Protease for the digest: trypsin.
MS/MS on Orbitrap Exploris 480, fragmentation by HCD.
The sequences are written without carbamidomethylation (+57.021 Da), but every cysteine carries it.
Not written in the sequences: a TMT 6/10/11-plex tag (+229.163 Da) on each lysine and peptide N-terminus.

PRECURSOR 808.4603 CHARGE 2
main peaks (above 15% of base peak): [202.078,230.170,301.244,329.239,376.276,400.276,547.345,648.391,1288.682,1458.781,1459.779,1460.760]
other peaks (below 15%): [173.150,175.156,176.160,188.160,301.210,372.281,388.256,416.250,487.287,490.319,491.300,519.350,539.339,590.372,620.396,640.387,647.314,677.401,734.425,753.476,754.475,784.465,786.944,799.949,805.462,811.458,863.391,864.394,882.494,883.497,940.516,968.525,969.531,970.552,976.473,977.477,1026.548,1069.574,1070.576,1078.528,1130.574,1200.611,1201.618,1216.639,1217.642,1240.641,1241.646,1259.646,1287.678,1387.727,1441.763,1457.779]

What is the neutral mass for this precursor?
A neutral mass of 1614.906 Da follows from (m/z − 1.00728) × 2.

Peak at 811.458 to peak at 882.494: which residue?
That is a gap of 71.036, so it matches alanine (A) (residue mass 71.037).

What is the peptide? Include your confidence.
{"VAFTYAGSVDK": "99%"}

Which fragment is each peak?
376.276 -> y1 | 491.300 -> y2 | 590.372 -> y3 | 677.401 -> y4 | 734.425 -> y5 | 805.462 -> y6 | 968.525 -> y7 | 1069.574 -> y8 | 1216.639 -> y9 | 1287.678 -> y10 | 329.239 -> b1 | 400.276 -> b2 | 547.345 -> b3 | 648.391 -> b4 | 811.458 -> b5 | 882.494 -> b6 | 1026.548 -> b8 | 1240.641 -> b10 | 301.244 -> a1 | 372.281 -> a2 | 519.350 -> a3 | 620.396 -> a4 | 799.949 -> precursor-17(2+) | 230.170 -> cleaved tag | 883.497 -> b6+i | 969.531 -> y7+i | 1070.576 -> y8+i

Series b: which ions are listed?
b1, b2, b3, b4, b5, b6, b8 and b10.